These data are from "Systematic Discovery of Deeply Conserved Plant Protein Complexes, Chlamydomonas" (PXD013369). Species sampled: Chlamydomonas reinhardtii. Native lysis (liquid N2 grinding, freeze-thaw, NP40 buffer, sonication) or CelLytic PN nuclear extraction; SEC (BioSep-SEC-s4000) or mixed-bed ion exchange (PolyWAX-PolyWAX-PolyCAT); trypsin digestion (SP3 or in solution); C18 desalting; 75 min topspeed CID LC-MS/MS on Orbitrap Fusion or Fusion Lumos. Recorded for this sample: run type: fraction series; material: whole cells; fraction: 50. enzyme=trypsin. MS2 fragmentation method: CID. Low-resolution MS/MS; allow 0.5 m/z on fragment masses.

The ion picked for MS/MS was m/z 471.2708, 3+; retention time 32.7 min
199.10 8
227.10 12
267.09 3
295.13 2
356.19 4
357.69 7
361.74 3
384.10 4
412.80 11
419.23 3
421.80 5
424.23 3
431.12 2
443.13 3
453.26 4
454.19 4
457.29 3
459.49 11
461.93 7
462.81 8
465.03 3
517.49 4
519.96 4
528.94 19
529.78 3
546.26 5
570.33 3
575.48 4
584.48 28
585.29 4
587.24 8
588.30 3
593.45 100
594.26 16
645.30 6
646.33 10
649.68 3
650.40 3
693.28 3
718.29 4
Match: LLETLKPPTPM[Oxidation]R
Estimated confidence: 99%
Modifications: oxidation on M11
Explained intensity: 60%
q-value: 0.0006
Source protein: Alpha-amylase (CHLRE_08g362450v5, A0A2K3DGK5)
Species: Chlamydomonas reinhardtii
Precursor neutral mass: 1410.791 Da
Order taken from the database: P7-T9, P10-R12
Ions assigned:
a2: 199.10
b2: 227.10
b3: 356.19
y6^2: 357.69
y7-18^2: 412.80
y3: 419.23
y7^2: 421.80
b4: 457.29
y9^2: 528.94
b5: 570.33
y10-18^2: 584.48
y10^2: 593.45